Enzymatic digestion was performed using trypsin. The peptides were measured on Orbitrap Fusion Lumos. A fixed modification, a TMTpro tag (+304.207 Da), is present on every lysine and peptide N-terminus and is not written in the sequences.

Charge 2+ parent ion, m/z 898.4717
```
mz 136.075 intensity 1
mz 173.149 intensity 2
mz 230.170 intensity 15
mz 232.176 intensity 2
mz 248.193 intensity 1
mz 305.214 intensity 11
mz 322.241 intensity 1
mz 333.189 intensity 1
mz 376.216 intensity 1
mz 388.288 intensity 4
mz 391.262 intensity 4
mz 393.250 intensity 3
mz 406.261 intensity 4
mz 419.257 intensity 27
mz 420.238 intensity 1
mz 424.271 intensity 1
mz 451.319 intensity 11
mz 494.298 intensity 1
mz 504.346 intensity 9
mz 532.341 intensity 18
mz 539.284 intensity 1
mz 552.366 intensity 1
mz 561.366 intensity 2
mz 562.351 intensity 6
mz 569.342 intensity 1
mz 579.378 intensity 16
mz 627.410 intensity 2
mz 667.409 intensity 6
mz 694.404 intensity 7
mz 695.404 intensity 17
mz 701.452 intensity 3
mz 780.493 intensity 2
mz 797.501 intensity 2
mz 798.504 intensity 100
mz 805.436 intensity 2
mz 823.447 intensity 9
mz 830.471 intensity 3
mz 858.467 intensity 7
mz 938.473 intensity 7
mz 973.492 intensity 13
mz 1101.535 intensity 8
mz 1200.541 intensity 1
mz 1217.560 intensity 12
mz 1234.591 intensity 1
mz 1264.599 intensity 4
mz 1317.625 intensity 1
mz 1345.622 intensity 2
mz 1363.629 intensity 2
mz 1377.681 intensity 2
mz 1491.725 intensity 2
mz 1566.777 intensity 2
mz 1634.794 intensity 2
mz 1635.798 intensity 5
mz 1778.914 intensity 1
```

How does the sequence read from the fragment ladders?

The precursor ion (m/z 898.4717, charge 2+) has a neutral mass of 1794.929 Da.

y ions read from the C-terminal end; the starting point is water plus a proton (19.018):
y1 451.319: +432.301 = K(+304.21)
y2 579.378: +128.059 = Q
y3 694.404: +115.026 = D
y4 823.447: +129.043 = E
y5 938.473: +115.026 = D
y6 1101.535: +163.062 = Y
y7 1264.599: +163.064 = Y
y8 1377.681: +113.082 = L/I
From the final y ion to the whole peptide (MH+): 418.26 = N with the terminal +304.21

The b series is read from the N-terminus and starts from a proton (1.007):
b1 419.257: +418.250 = N with the terminal +304.21
b2 532.341: +113.084 = L/I
b3 695.404: +163.063 = Y
b4 858.467: +163.063 = Y
b5 973.492: +115.025 = D
b7 1217.560: +244.068 = a mass that would fit D + E
b8 1345.622: +128.062 = Q
The last b ion falls 432.30 short of MH+ minus water, which corresponds to K(+304.21)

Peptide: NLYYDEDQK | calculated mass: 1794.929 Da. The ladders do not distinguish L from I.

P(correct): 99%
Ion assignments: 136.075 = imm(Y); 305.214 = cleaved tag; 391.262 = a1; 419.257 = b1; 451.319 = y1; 504.346 = a2; 532.341 = b2; 561.366 = y2-H2O; 562.351 = y2-NH3; 579.378 = y2; 667.409 = a3; 694.404 = y3; 695.404 = b3; 805.436 = y4-H2O; 823.447 = y4; 830.471 = a4; 858.467 = b4; 938.473 = y5; 973.492 = b5; 1101.535 = y6; 1200.541 = b7-NH3; 1217.560 = b7; 1264.599 = y7; 1317.625 = a8; 1345.622 = b8; 1377.681 = y8